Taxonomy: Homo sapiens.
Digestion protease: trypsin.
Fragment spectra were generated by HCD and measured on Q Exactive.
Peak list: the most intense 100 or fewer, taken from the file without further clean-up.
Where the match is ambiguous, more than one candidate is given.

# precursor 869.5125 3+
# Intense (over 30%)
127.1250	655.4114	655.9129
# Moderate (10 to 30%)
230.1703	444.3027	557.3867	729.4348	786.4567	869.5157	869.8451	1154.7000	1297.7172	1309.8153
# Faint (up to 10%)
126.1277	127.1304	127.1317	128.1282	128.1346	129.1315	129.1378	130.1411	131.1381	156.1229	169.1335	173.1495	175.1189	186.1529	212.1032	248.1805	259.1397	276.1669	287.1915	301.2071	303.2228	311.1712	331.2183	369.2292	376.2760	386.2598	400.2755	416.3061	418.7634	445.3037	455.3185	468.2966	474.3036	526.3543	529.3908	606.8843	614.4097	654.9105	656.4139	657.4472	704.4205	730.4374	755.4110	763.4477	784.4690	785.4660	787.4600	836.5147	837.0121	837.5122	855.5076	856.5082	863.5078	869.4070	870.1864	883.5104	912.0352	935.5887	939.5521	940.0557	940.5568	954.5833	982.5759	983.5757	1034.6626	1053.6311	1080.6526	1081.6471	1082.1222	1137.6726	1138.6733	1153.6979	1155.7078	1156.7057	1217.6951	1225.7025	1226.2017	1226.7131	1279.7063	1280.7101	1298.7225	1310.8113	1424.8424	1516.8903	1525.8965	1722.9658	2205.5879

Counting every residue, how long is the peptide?
The peptide is 21 residues long.

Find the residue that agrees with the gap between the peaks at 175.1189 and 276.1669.
Gap: 101.0480 | Match: threonine (T) | Residue mass: 101.0477

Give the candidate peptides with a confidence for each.
[TMT6plex]-TLLGDGPVVTDPK[TMT6plex]APNVVVTR (0.99)

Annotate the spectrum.
reporter	126.1277
reporter	127.1250
reporter	127.1304
reporter	127.1317
reporter	128.1282
reporter	128.1346
reporter	129.1315
reporter	129.1378
reporter	130.1411
reporter	131.1381
y1	175.1189
internal PN	212.1032
intact tag	230.1703
y2-NH3	259.1397
y2	276.1669
y5 2+	287.1915
a1	303.2228
internal PNV	311.1712
b1	331.2183
a2	416.3061
b2	444.3027
b2 13C	445.3037
internal PK[TMT6plex]	455.3185
y4	474.3036
internal PK[TMT6plex]A	526.3543
a3	529.3908
b3	557.3867
y9 2+	606.8843
b4	614.4097
y10 2+	655.4114
y10 2+ 13C	655.9129
y10 2+ 13C2	656.4139
b5	729.4348
b5 13C	730.4374
y12 2+	763.4477
y7	784.4690
y7 13C	785.4660
b6	786.4567
b6 13C	787.4600
internal PK[TMT6plex]APNV	836.5147
y8	855.5076
y8 13C	856.5082
parent-H2O 3+	863.5078
parent 3+	869.5157
parent 3+ 13C	869.8451
parent 3+ 13C2	870.1864
b7	883.5104
y16 2+	939.5521
y16 2+ 13C	940.0557
y16 2+ 13C2	940.5568
a8	954.5833
b8	982.5759
b8 13C	983.5757
b9	1081.6471
y19 2+	1082.1222
b11-H2O	1279.7063
b11-H2O 13C	1280.7101
b11	1297.7172
b11 13C	1298.7225
y10	1309.8153
y10 13C	1310.8113
y11	1424.8424
y12	1525.8965

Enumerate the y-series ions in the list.
y1, y2, y4, y5, y7, y8, y9, y10, y11, y12, y16 and y19.

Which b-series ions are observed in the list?
b1, b2, b3, b4, b5, b6, b7, b8, b9 and b11.

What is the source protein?
Rho GDP-dissociation inhibitor 2 (ARHGDIB, P52566), residues 51 to 71.